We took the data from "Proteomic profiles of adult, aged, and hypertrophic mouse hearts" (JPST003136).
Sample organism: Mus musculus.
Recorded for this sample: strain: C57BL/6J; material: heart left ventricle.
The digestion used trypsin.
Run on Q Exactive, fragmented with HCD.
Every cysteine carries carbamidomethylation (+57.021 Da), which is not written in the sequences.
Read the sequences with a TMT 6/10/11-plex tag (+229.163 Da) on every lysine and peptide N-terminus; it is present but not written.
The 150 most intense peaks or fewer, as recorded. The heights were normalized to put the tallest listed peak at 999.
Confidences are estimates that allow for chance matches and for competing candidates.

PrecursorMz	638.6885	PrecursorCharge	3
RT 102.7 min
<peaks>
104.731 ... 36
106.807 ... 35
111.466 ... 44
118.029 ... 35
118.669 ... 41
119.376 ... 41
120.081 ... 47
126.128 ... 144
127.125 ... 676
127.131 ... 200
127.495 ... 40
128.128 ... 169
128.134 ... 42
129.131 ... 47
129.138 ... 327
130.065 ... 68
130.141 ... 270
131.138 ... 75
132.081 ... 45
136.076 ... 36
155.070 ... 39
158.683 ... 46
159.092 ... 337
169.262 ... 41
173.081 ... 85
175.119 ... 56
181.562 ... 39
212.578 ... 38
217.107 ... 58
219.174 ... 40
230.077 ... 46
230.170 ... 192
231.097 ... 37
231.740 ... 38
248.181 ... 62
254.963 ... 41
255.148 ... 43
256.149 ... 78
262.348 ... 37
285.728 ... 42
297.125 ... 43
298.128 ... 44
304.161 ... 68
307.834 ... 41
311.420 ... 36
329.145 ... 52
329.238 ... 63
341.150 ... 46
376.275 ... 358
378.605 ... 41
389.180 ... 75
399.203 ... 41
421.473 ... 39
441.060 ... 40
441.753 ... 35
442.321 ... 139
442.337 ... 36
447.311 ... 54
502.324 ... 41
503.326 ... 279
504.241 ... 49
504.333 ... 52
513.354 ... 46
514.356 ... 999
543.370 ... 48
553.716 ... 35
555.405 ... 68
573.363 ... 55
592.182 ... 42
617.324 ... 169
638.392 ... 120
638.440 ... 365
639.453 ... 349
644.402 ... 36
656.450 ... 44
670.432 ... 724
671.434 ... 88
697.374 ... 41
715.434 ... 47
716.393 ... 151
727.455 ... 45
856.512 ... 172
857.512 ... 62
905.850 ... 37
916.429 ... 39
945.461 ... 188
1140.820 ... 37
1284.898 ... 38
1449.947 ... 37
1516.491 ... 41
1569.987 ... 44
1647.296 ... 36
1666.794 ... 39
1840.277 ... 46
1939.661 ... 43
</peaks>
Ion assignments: 670.432: b4, 127.125: reporter, 159.092: immonium W, 129.138: reporter, 130.141: reporter, 127.131: reporter, 230.170: intact tag, 945.461: y8, 856.512: b5, 617.324: y5, 128.128: reporter, 716.393: y6, 126.128: reporter, 442.321: b2, 671.434: b4 isotope, 131.138: reporter, 304.161: y2, 555.405: b3, 329.238: b1, 857.512: b5 isotope, 217.107: y3++, 175.119: y1, 329.145: NDV internal, 504.241: y4, 129.131: reporter, 128.134: reporter
Rank 1: VLLDWINDVLAEER
Confidence: firm
PTMs: only the fixed ones; Chemical formula: C84[13C]4H141N20[15N]O26; Theoretical neutral mass: 1913.0461 Da; Precursor mass error: -1.3 ppm; Source protein: Beta-parvin (Parvb, Q9ES46); Residues: 93-106; Precursor neutral mass: 1913.044 Da; Stretches of unproven order: N7-D8